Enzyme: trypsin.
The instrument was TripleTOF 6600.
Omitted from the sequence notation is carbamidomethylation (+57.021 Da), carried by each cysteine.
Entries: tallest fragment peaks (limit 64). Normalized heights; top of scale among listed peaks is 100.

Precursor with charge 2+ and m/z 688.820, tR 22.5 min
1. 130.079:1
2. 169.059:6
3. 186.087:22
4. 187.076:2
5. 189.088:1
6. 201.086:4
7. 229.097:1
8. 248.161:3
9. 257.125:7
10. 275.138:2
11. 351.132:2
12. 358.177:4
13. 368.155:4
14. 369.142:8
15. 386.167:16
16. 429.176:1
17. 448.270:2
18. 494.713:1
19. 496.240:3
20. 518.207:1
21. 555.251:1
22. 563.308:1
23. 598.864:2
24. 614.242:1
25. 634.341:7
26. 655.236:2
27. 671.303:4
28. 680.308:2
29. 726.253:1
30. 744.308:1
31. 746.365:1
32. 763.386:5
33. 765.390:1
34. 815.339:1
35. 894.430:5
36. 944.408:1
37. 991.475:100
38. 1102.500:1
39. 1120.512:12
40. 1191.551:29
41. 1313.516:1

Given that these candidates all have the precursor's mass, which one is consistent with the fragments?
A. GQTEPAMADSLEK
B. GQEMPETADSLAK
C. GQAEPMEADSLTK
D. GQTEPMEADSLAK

C, GQAEPMEADSLTK. Matched b and y ions: 2 for A, 2 for B, 13 for C and 2 for D.

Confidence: 99%
Fragment matches:
| m/z | ion |
|---|---|
| 248.161 | y2 |
| 448.270 | y4 |
| 563.308 | y5 |
| 634.341 | y6 |
| 763.386 | y7 |
| 894.430 | y8 |
| 991.475 | y9 |
| 496.240 | y9^2+ |
| 1120.512 | y10 |
| 1191.551 | y11 |
| 186.087 | b2 |
| 257.125 | b3 |
| 386.167 | b4 |
| 746.365 | y7-NH3 |
| 1102.500 | y10-H2O |
| 169.059 | b2-NH3 |
| 368.155 | b4-H2O |
| 369.142 | b4-NH3 |
| 680.308 | p-NH3^2+ |
| 201.086 | int. AE |